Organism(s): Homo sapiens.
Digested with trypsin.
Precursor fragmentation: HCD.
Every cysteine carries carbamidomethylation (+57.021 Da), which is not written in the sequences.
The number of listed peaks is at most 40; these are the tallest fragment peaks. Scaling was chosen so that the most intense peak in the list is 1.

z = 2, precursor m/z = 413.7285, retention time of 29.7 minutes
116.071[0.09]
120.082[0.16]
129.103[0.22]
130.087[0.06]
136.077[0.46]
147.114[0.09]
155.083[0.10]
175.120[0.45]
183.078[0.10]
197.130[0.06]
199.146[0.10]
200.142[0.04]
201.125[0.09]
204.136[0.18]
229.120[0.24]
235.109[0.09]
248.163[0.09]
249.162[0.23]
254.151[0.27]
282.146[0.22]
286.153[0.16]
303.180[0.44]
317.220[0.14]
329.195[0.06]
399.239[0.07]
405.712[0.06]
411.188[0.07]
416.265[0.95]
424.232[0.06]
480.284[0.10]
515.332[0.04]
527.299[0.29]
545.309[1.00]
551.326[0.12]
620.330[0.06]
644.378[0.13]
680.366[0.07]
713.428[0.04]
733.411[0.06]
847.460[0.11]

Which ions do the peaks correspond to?
a2 = 155.08, y1 = 175.12, b2 = 183.08, VE-CO internal = 201.13, VE internal = 229.12, a3 = 254.15, b3 = 282.15, y2-NH3 = 286.15, y2 = 303.18, y3-NH3 = 399.24, b4 = 411.19, y3 = 416.27, y4-H2O = 527.30, y4 = 545.31, y5 = 644.38

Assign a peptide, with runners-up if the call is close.
[Gln->pyro-Glu]-QAVELQR
Confidence in the match: 99%

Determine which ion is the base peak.
m/z 545.309 corresponds to y4, i.e. the last 4 residues (ELQR), charge 1+.

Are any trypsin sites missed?
Zero.

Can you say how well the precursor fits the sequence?
The calculated value is m/z 413.7245, and the resulting error is +9.6 ppm.